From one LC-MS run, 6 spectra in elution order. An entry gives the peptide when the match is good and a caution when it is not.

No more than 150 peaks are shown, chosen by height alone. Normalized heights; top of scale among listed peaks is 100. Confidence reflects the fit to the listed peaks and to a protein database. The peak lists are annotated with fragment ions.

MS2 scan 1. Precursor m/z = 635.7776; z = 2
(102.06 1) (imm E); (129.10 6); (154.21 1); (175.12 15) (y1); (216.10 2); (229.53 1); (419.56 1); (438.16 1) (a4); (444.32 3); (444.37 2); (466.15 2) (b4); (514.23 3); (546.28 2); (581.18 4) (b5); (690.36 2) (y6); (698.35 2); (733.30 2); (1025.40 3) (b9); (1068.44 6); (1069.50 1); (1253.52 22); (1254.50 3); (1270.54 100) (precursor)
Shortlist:
#1 NEAEDAMNKAR plus a sodium ion in place of a proton (+21.982 Da), site not determined (prob. 40%)
Neutral mass: 1269.541 Da

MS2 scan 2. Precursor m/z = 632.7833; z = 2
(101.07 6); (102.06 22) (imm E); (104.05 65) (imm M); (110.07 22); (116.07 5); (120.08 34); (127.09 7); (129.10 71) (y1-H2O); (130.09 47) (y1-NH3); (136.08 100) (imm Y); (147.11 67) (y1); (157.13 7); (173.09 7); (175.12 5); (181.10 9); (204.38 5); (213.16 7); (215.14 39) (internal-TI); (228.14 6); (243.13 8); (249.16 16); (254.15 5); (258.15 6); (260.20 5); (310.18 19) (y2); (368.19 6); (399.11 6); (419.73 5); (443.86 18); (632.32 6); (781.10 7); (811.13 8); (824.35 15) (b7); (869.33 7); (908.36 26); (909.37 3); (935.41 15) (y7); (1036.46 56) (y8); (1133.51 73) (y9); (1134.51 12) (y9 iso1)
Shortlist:
#1 MPTTIEEMYK plus a sodium ion in place of a proton (+21.982 Da), site not determined (prob. 90%)
Neutral mass: 1263.552 Da

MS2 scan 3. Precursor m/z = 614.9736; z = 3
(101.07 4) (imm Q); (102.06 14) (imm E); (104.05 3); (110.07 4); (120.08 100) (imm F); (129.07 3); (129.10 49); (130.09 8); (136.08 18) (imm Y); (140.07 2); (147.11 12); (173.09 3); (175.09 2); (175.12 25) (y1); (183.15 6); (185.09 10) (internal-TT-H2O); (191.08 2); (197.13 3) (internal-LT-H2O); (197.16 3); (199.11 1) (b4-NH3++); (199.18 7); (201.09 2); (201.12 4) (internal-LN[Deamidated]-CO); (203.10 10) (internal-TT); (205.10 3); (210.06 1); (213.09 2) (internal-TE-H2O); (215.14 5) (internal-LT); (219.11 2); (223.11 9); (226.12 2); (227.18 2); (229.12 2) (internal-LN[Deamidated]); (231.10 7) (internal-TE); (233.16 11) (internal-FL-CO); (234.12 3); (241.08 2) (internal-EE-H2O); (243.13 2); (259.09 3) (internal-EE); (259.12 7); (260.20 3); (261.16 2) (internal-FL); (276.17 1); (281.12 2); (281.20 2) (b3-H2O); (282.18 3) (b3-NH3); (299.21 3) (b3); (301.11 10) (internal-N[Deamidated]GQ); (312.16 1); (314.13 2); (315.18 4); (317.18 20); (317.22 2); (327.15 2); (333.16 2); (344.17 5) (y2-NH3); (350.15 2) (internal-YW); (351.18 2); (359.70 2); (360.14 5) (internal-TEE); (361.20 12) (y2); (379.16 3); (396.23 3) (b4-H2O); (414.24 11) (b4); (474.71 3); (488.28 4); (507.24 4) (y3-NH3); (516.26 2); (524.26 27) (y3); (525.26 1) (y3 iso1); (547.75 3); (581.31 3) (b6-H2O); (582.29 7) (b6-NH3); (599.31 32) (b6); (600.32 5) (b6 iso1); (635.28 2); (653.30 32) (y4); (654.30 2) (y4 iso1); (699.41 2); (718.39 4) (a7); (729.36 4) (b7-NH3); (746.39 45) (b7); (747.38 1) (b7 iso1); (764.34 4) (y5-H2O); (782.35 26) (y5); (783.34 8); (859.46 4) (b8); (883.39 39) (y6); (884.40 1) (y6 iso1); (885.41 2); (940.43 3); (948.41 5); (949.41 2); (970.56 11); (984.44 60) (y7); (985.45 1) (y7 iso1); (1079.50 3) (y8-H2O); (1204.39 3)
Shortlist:
#1 KGLN[Deamidated]GQFLTTEEYWR (prob. 99%)
Modifications: deamidation on N4 | Monoisotopic mass: 1841.8948 Da | Neutral mass: 1841.899 Da

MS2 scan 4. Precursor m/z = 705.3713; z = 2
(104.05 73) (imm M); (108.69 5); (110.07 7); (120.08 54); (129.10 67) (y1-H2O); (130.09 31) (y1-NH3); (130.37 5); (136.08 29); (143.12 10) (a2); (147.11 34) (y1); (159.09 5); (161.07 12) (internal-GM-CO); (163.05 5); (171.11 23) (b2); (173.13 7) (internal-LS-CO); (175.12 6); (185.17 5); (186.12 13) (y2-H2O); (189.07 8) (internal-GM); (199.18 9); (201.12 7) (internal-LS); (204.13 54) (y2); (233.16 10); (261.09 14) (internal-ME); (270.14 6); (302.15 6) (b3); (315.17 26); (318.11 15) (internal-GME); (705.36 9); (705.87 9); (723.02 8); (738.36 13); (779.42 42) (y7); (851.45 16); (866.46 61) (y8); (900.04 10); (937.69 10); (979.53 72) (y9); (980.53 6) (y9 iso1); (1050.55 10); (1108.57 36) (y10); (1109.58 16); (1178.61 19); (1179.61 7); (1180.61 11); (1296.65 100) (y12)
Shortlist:
#1 IGMELSPLTLEGK + a sodium ion in place of a proton (+21.982 Da) (site open) (prob. 90%)
Neutral mass: 1408.728 Da

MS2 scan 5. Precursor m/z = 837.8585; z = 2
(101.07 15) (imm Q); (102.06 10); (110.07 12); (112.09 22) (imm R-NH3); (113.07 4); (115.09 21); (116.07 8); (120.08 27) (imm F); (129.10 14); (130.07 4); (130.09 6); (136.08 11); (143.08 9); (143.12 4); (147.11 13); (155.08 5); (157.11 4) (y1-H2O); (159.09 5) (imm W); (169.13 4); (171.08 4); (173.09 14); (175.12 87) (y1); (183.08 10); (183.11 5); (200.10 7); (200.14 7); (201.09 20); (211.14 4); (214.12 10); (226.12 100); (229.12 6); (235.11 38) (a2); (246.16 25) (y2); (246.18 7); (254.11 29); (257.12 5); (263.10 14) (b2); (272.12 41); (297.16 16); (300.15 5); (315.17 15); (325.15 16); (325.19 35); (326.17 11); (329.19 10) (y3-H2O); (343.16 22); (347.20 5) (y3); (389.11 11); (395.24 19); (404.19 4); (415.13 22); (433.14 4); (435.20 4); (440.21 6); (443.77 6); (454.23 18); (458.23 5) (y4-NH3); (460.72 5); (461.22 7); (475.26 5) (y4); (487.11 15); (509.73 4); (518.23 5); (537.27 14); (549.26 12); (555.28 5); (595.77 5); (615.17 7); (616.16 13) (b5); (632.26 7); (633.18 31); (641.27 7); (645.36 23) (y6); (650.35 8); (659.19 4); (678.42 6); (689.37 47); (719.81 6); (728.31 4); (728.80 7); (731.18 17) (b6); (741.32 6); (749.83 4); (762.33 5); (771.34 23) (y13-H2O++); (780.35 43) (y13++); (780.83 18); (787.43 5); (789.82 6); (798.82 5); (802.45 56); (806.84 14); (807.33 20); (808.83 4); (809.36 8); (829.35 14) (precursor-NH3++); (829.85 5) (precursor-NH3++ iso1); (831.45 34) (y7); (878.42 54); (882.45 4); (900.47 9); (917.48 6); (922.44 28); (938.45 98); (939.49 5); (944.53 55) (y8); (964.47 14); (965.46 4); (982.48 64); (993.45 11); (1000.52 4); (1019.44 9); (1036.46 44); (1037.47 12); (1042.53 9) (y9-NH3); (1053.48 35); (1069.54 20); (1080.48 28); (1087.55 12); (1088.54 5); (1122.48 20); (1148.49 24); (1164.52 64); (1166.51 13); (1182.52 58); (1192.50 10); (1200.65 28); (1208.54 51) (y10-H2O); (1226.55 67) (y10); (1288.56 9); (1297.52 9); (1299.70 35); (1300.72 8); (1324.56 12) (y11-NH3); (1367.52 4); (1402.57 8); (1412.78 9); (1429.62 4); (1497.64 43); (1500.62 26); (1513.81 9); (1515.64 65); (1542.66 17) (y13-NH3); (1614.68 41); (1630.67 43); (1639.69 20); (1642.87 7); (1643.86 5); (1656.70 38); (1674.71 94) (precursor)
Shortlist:
#1 DFADEDIWGIQTAR, carrying a calcium ion in place of two protons (+37.947 Da) at an undetermined site (prob. 90%)
Neutral mass: 1673.702 Da

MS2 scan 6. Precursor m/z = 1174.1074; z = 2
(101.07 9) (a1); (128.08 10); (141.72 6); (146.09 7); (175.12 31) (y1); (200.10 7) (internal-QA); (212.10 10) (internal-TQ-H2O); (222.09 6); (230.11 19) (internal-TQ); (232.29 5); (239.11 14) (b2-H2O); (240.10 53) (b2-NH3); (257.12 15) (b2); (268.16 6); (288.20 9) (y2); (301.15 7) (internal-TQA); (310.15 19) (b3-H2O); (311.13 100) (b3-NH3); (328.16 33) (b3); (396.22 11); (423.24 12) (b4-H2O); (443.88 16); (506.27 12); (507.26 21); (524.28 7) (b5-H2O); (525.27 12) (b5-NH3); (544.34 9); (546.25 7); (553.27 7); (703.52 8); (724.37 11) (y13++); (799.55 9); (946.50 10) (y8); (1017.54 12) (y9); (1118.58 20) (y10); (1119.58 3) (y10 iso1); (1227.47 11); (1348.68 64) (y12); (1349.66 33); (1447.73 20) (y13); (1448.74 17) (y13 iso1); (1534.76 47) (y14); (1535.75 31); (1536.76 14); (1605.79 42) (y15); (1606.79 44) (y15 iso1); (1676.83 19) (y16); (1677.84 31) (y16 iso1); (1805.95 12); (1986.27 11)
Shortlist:
#1 QQALTQAASVTETASTVEEIIR via the M+1 peak (prob. 45%)
#2 QQALTQ[Deamidated]AASVTETASTVEEIIR (prob. 40%)
Neutral mass: 2346.200 Da (M+1 peak)

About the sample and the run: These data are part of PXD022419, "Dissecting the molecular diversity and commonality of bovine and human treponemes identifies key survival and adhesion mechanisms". Conditions of this sample: material: cell pellet. The protease here was trypsin. Recorded on Q Exactive.